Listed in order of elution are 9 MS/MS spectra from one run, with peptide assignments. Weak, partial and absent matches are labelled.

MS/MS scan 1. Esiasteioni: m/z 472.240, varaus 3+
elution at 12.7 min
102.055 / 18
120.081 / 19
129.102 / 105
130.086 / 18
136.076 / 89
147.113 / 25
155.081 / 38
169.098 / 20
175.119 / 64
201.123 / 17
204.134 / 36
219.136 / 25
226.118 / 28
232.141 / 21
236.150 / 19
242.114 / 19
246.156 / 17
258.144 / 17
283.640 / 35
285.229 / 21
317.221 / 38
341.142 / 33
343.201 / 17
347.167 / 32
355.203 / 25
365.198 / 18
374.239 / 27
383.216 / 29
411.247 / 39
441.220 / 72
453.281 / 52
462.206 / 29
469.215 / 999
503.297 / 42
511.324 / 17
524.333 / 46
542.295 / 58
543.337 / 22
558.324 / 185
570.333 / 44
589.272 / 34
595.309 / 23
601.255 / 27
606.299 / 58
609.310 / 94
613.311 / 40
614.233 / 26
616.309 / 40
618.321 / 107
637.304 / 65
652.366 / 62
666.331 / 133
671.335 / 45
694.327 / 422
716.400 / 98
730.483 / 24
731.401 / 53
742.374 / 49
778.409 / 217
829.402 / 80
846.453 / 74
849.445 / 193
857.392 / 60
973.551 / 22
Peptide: RN[Ammonia-loss]GTGPAGYSPGIGK (confidence 70%)
Observed mass: 1413.698 Da
Ions assigned: {"129.102": "y(1)-H2O", "130.086": "y(1)-NH3", "136.076": "imm. Y", "147.113": "y(1)", "155.081": "GP internal", "169.098": "PA internal", "204.134": "y(2)", "226.118": "GPA internal", "236.150": "y(5)++", "242.114": "SPG internal", "283.640": "b(6)++", "317.221": "y(3)", "374.239": "y(4)", "441.220": "a(5)", "469.215": "b(5)", "558.324": "y(6)", "606.299": "b(13)++", "609.310": "a(7)", "637.304": "b(7)", "666.331": "a(8)", "694.327": "b(8)", "778.409": "y(8)", "849.445": "y(9)", "857.392": "b(9)"}

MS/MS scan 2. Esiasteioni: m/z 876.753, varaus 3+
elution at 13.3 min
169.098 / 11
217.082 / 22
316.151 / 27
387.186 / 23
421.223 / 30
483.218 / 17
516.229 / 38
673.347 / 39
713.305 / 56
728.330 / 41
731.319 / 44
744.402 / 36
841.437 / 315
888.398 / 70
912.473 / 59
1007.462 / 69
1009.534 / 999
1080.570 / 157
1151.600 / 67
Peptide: SEVAESQPASSASSSAAAPAPAAETAGPK at M+1 (confidence 90%)
Calculated monoisotopic mass: 2626.2358 Da; Matched intensity: 91%; Protein's organism: Chlamydomonas reinhardtii; Observed mass: 2627.237 Da (M+1 peak); Stretches of unproven order: S1-E2, S6-Q7, P8-A16, A23-K29
Ions assigned: {"169.098": "PA internal", "217.082": "b(2)", "316.151": "b(3)", "387.186": "b(4)", "421.223": "y(9)++", "516.229": "b(5)", "673.347": "y(7)", "713.305": "b(7)-H2O", "731.319": "b(7)", "744.402": "y(8)", "841.437": "y(9)", "912.473": "y(10)", "1009.534": "y(11)", "1080.570": "y(12)", "1151.600": "y(13)"}

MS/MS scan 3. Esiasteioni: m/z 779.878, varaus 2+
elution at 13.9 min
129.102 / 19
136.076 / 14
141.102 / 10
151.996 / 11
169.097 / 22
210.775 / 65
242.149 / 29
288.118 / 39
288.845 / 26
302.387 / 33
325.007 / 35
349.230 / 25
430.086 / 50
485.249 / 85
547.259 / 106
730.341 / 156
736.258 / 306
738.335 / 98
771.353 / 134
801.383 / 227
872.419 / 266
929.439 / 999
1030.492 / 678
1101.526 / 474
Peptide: AAVTDATGAASSAAAD[Dehydrated]AR (confidence 35%)
Observed mass: 1557.741 Da
Ions assigned: {"242.149": "b(3)", "288.118": "TDA internal", "485.249": "y(5)", "730.341": "y(8)", "771.353": "p-NH3++", "801.383": "y(9)", "872.419": "y(10)", "929.439": "y(11)", "1030.492": "y(12)", "1101.526": "y(13)"}

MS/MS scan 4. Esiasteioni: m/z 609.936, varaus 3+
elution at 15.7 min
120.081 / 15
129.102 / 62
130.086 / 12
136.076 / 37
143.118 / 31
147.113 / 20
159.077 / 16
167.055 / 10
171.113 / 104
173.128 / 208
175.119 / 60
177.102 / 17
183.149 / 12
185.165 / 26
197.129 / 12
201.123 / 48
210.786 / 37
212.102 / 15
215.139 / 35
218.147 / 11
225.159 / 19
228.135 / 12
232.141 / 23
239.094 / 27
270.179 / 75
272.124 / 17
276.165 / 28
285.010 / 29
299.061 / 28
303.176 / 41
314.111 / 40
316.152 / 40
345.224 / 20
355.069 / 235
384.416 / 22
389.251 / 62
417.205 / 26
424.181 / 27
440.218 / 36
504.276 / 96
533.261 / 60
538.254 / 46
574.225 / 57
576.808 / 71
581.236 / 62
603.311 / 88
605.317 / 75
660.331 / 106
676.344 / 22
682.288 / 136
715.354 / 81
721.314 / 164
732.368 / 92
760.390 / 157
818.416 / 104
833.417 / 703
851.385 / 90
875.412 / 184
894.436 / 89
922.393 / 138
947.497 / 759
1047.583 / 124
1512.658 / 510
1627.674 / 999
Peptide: SIDAGVDASDDQQDITR and a sodium ion in place of a proton (+21.982 Da), position not fixed by the fragments (confidence 90%)
Observed mass: 1826.786 Da
Ions assigned: {"173.128": "a(2)", "175.119": "y(1)", "201.123": "b(2)", "228.135": "AGV internal", "276.165": "y(2)", "316.152": "b(3)", "389.251": "y(3)", "504.276": "y(4)", "721.314": "y(13)++", "760.390": "y(6)", "875.412": "y(7)", "1512.658": "y(14)", "1627.674": "y(15)"}

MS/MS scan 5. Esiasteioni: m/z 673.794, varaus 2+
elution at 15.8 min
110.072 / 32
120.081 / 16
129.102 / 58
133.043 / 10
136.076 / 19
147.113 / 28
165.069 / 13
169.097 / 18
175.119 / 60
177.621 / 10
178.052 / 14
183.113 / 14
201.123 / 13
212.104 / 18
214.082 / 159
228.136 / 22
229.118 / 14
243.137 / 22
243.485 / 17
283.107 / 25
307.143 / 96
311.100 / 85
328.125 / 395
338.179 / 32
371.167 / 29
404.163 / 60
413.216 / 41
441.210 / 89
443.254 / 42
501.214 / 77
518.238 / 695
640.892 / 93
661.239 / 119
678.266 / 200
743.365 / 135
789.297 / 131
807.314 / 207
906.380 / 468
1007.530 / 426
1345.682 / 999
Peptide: [Formyl]-GQNLVEC[Carbamidomethyl]PNC[Carbamidomethyl]K (confidence 90%)
Calculated monoisotopic mass: 1345.5755 Da; Matched intensity: 60%; Protein's organism: Chlamydomonas reinhardtii; Observed mass: 1345.573 Da; Stretches of unproven order: G1-Q2, P8-N9
Ions assigned: {"129.102": "y(1)-H2O", "133.043": "imm. C(cam)", "147.113": "y(1)", "201.123": "VE-CO internal", "212.104": "PN internal", "214.082": "b(2)", "228.136": "NL internal", "229.118": "VE internal", "307.143": "y(2)", "311.100": "b(3)-NH3", "328.125": "b(3)", "404.163": "y(6)++", "413.216": "a(4)", "441.210": "b(4)", "501.214": "y(4)-NH3", "518.238": "y(4)", "661.239": "y(5)-NH3", "678.266": "y(5)", "789.297": "y(6)-H2O", "807.314": "y(6)", "906.380": "y(7)"}

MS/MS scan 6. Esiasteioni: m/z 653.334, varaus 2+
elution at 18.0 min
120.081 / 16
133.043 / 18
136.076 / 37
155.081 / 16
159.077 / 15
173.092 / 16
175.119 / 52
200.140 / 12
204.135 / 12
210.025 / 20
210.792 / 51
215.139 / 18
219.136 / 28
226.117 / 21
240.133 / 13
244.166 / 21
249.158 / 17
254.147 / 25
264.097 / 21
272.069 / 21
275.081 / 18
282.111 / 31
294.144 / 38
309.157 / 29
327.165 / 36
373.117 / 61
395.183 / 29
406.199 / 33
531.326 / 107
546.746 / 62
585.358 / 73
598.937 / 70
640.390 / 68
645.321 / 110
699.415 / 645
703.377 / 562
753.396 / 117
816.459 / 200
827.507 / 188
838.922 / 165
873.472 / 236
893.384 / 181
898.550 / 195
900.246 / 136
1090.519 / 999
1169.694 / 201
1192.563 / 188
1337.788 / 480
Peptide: LTGC[Carbamidomethyl]GLGDSAVVR at M+1 (confidence 99%)
Calculated monoisotopic mass: 1303.6554 Da; Matched intensity: 40%; Protein's organism: Chlamydomonas reinhardtii; Observed mass: 1304.653 Da (M+1 peak); Stretches of unproven order: L1-T2, G3-C4, G7-D8, S9-V12
Ions assigned: {"133.043": "imm. C(cam)", "175.119": "y(1)", "215.139": "b(2)", "244.166": "a(3)", "254.147": "b(3)-H2O", "275.081": "GC[Carbamidomethyl]G internal", "531.326": "y(5)", "703.377": "y(7)", "816.459": "y(8)", "873.472": "y(9)", "1090.519": "y(11)"}

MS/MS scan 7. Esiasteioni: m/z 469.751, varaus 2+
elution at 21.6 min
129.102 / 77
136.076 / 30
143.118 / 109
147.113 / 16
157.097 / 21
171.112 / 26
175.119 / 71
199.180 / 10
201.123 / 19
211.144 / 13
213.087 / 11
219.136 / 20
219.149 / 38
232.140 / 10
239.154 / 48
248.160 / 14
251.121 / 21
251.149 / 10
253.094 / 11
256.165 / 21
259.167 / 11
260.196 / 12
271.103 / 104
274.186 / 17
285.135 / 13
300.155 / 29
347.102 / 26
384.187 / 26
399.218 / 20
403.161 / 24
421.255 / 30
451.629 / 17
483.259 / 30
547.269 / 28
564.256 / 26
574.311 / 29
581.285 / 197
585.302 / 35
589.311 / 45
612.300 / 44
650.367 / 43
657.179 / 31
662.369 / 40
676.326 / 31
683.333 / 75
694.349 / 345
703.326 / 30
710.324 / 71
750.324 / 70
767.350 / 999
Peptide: GVVAEVIHD (confidence 90%)
Calculated monoisotopic mass: 937.4869 Da; Matched intensity: 13%; Protein's organism: Chlamydomonas reinhardtii; Observed mass: 937.487 Da; Specificity: one end was not made by the enzyme; Stretches of unproven order: G1-V2, H8-D9
Ions assigned: {"129.102": "a(2)", "157.097": "b(2)", "253.094": "y(2)-H2O", "256.165": "b(3)", "271.103": "y(2)", "384.187": "y(3)", "483.259": "y(4)", "612.300": "y(5)", "683.333": "y(6)"}

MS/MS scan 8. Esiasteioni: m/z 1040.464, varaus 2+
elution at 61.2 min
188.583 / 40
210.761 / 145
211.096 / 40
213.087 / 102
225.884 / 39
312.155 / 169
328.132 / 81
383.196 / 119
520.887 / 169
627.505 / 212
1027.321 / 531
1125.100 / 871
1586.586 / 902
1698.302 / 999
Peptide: [Formyl]-SPVAEPFAMDVESQSSDGAK (confidence 35%)
Observed mass: 2078.913 Da
Ions assigned: {"213.087": "b(2)", "312.155": "b(3)", "383.196": "b(4)"}

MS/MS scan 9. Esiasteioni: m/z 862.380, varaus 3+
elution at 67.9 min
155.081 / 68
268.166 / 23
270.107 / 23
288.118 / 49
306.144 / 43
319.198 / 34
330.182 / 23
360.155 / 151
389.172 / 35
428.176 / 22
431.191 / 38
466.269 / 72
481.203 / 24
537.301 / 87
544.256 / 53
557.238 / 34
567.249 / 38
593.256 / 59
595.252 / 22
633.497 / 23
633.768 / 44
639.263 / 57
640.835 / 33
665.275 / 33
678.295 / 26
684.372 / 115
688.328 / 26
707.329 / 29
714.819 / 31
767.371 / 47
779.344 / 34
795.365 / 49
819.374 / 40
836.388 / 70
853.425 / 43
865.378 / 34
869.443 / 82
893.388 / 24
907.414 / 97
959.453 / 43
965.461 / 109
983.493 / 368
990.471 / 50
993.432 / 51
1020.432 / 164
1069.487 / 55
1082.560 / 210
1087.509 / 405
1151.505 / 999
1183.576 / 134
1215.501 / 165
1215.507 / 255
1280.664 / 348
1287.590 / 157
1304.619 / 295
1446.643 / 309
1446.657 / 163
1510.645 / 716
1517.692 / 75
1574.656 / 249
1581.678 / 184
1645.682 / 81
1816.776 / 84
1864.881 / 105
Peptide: TGETGFLSFAPFDPM[Dioxidation]GMKSEEM[Oxidation]K (confidence 20%); else TGETGFLSFAPFDPMGM[Dioxidation]KSEEM[Oxidation]K (confidence 15%)
Observed mass: 2584.118 Da
Ions assigned (best match): {"270.107": "b(3)-H2O", "288.118": "b(3)", "389.172": "b(4)", "428.176": "b(5)-H2O", "593.256": "b(6)", "639.263": "y(5)", "688.328": "b(7)-H2O", "767.371": "y(6)", "1151.505": "y(10)-CH4SO", "1215.507": "y(10)", "1574.656": "y(13)", "1645.682": "y(14)"}

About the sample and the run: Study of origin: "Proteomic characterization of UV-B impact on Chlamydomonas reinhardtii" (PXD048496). Source species: Chlamydomonas reinhardtii. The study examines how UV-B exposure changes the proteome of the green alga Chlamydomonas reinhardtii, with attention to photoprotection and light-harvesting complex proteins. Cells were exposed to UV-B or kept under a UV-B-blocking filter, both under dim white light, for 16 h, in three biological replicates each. The sample: material: cells, membrane-enriched pellet; treatment: control (UV-B blocked); time: 16 h; medium: High Salt Medium. Peptides were generated by digestion with trypsin. The spectra were recorded on Q Exactive HF.